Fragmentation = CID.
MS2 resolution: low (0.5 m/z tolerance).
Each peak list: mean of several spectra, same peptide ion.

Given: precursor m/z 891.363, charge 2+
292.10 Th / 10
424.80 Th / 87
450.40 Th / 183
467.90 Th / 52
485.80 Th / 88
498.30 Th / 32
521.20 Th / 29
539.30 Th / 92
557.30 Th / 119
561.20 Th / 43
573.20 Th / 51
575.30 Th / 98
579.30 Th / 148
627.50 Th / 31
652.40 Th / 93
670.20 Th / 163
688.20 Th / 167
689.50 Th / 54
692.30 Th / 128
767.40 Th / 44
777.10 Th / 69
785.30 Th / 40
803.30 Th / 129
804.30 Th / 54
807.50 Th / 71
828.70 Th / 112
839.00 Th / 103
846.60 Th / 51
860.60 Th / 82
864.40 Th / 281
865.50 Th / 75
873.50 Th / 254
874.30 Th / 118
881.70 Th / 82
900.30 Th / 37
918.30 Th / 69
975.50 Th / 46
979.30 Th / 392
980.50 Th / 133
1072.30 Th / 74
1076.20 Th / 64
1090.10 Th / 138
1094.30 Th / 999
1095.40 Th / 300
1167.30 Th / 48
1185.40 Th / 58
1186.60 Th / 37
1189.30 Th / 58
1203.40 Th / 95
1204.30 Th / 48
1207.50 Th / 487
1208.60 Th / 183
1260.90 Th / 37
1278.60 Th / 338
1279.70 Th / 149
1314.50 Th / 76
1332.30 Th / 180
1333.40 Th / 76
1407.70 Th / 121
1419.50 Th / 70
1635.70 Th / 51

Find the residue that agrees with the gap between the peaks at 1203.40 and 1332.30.
Gap: 128.90 | Match: glutamate (E) | Residue mass: 129.04

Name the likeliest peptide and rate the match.
DDGSEALDDGDIESSEK, near certain

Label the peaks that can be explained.
450.40 [y4], 557.30 [b6-H2O], 561.20 [y5-H2O], 575.30 [b6], 579.30 [y5], 670.20 [b7-H2O], 688.20 [b7], 692.30 [y6], 767.40 [y15-H2O(2+)], 785.30 [b8-H2O], 803.30 [b8], 804.30 [b8 isotope], 807.50 [y7], 864.40 [y8], 865.50 [y8 isotope], 900.30 [b9-H2O], 918.30 [b9], 975.50 [b10], 979.30 [y9], 1072.30 [b11-H2O], 1094.30 [y10], 1095.40 [y10 isotope], 1185.40 [b12-H2O], 1186.60 [b12-H2O isotope], 1203.40 [b12], 1204.30 [b12 isotope], 1207.50 [y11], 1208.60 [y11 isotope], 1278.60 [y12], 1279.70 [y12 isotope], 1314.50 [b13-H2O], 1332.30 [b13], 1333.40 [b13 isotope], 1407.70 [y13], 1419.50 [b14], 1635.70 [b16]

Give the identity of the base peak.
m/z: 1094.30 | Ion: y10 | Description: the last 10 residues (DDGDIESSEK), charge 1+

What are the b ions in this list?
b6, b7, b8, b9, b10, b12, b13, b14 and b16.